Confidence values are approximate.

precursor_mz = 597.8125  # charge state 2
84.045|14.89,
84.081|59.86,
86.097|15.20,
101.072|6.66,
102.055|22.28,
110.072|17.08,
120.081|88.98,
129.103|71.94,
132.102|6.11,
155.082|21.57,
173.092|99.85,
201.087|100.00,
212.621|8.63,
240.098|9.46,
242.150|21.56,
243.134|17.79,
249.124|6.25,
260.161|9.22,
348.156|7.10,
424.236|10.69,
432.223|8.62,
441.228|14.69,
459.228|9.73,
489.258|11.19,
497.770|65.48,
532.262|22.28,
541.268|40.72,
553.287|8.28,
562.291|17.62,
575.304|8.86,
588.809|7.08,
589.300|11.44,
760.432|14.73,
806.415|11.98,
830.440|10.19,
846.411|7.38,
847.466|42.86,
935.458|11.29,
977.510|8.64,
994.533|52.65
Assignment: AEFSSRKEQL
Chance of being right: 0.99
Mods: none
Calculated mass: 1193.6041 Da
Error: +5.3 ppm
Matched intensity: 78%
Bonds covered: 7 of 9
Protein match: Vacuolar protein sorting-associated protein 52 homolog (VPS52, Q8N1B4)
Species: Homo sapiens
Residues the ladder does not order: S5-K7
Peak annotations:
84.045|14.89 <immonium E-H2O>,
84.081|59.86 <immonium K-NH3>,
86.097|15.20 <immonium L/I>,
101.072|6.66 <immonium Q>,
102.055|22.28 <immonium E>,
110.072|17.08 <n/a>,
120.081|88.98 <immonium F>,
129.103|71.94 <n/a>,
132.102|6.11 <y_1>,
155.082|21.57 <n/a>,
173.092|99.85 <a_2>,
201.087|100.00 <b_2>,
212.621|8.63 <n/a>,
240.098|9.46 <n/a>,
242.150|21.56 <y_2-H2O>,
243.134|17.79 <y_2-NH3>,
249.124|6.25 <n/a>,
260.161|9.22 <y_2>,
348.156|7.10 <b_3>,
424.236|10.69 <y_7²⁺>,
432.223|8.62 <n/a>,
441.228|14.69 <n/a>,
459.228|9.73 <b_8-H2O²⁺>,
489.258|11.19 <y_8-NH3²⁺>,
497.770|65.48 <y_8²⁺>,
532.262|22.28 <b_9²⁺>,
541.268|40.72 <n/a>,
553.287|8.28 <y_9-H2O²⁺>,
562.291|17.62 <y_9²⁺>,
575.304|8.86 <n/a>,
588.809|7.08 <prec-H2O²⁺>,
589.300|11.44 <prec-NH3²⁺>,
760.432|14.73 <y_6>,
806.415|11.98 <b_7>,
830.440|10.19 <y_7-NH3>,
846.411|7.38 <n/a>,
847.466|42.86 <y_7>,
935.458|11.29 <b_8>,
977.510|8.64 <y_8-NH3>,
994.533|52.65 <y_8>

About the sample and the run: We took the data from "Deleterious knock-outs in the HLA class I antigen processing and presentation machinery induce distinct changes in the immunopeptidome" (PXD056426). In terms of species, the sample is from Homo sapiens. Recorded for this sample: strain: HAP1; material: cultured cells; extract: HLA class I immunopeptides (W6/32 immunoprecipitation). Was there a digestion step? No, the peptides were measured without protease treatment. Fragment spectra were generated by HCD and measured on Q Exactive HF.